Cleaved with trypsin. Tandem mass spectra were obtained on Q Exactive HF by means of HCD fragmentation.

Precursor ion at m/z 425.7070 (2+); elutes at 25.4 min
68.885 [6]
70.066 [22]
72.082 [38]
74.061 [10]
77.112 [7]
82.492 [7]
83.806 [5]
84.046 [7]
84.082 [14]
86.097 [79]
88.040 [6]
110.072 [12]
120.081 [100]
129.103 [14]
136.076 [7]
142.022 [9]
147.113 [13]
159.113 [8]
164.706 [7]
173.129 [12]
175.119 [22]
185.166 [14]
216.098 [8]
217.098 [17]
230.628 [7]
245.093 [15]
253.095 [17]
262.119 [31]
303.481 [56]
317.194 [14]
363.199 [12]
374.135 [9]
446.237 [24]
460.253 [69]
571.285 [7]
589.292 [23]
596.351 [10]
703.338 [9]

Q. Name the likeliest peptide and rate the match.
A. FNEPSTR
Match confidence: almost certain

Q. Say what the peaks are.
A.
  175.119 y1
  363.199 y3
  460.253 y4
  230.628 y4(2+)
  589.292 y5
  703.338 y6
  262.119 b2
  571.285 y5-18
  245.093 b2-17
  374.135 b3-17
  70.066 imm(P)
  74.061 imm(T)
  84.046 imm(E-18)
  120.081 imm(F)

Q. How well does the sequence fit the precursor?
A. The calculated m/z comes out at 425.7063, for an error of +1.6 ppm.